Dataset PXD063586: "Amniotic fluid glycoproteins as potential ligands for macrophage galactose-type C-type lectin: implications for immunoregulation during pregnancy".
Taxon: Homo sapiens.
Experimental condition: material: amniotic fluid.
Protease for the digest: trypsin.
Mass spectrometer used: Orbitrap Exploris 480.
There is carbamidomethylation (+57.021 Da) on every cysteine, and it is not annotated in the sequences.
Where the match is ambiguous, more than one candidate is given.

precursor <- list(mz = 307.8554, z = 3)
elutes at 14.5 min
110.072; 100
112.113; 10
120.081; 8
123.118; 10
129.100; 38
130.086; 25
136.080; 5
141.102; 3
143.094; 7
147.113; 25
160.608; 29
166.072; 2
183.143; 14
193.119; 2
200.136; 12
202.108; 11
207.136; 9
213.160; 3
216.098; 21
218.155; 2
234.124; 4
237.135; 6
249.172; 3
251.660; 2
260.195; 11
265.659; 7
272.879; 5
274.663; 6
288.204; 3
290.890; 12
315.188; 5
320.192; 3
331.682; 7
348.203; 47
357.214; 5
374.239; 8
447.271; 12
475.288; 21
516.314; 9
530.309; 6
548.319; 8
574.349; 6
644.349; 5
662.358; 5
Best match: [Delta:H(2)C(2)]-ALHVTNIK
Certainty: 85%
Could also be: something unlisted [15%]
Monoisotopic mass: 920.5444 Da | Precursor error: +0.0 ppm | Share of listed intensity explained: 61% | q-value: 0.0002 | Protein: Insulin-like growth factor-binding protein 1 (IGFBP1, P08833) | Location: 163-170
Marked peaks:
110.072 → H immonium
130.086 → y1-NH3
147.113 → y1
216.098 → int. TN
237.135 → int. HV
260.195 → y2
265.659 → b5-H2O²⁺
274.663 → b5²⁺
331.682 → b6²⁺
348.203 → b3
357.214 → y3-NH3
374.239 → y3
447.271 → b4
475.288 → y4
530.309 → b5-H2O
548.319 → b5
574.349 → y5
644.349 → b6-H2O
662.358 → b6